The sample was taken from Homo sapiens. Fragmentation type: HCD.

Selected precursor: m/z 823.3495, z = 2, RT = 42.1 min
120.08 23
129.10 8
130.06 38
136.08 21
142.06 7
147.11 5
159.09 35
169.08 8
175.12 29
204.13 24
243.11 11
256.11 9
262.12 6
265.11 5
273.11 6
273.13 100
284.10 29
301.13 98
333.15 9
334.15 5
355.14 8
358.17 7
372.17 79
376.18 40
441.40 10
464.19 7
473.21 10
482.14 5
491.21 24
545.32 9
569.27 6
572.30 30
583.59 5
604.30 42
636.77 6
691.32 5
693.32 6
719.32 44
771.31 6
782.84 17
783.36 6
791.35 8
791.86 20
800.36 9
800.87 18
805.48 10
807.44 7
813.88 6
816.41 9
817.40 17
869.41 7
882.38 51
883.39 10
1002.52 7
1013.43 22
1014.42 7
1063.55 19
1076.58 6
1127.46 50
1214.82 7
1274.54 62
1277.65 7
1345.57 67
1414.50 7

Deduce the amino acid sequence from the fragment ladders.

With m/z 823.3495 and charge 2+, the precursor has a neutral mass of 1644.684 Da.

y ions in order from the C-terminus, measured from water plus a proton (19.018):
y1 147.11: +128.09 = K
y2 204.13: +57.02 = G
y4 376.18: +172.05 = a gap consistent with D + G
y5 491.21: +115.03 = D
y6 604.30: +113.09 = L/I
y7 719.32: +115.02 = D
y8 882.38: +163.06 = Y
y9 1013.43: +131.05 = M
y10 1127.46: +114.03 = N
y11 1274.54: +147.08 = F
y12 1345.57: +71.03 = A
Delta mass, final y ion to intact peptide (MH+): 300.12 = a gap consistent with H + Y, or N + W

b ladder as read from the N-terminus, with a proton (1.007) as the base:
b2 301.13: +300.12 = a gap consistent with H + Y, or N + W
b3 372.17: +71.04 = A

Combined: <gap 300.12>AFNMYDLD<gap 172.05>GK. These steps give only the mass of each gap. I and L are not distinguished.

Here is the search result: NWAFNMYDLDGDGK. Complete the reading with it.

NW accounts for the 300.12 gap (calc. 300.122).
GD accounts for the 172.05 gap (calc. 172.048).
Peptide mass: 1644.688 Da (calculated).

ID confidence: 0.99
Fragment ions:
  120.08 imm(F)
  129.10 y1-H2O
  136.08 imm(Y)
  147.11 y1
  159.09 imm(W)
  204.13 y2
  262.12 internal FN
  273.13 a2
  284.10 b2-NH3
  301.13 b2
  333.15 internal AFN
  355.14 b3-NH3
  358.17 y4-H2O
  372.17 b3
  376.18 y4
  491.21 y5
  604.30 y6
  719.32 y7
  882.38 y8
  1013.43 y9
  1127.46 y10
  1274.54 y11
  1345.57 y12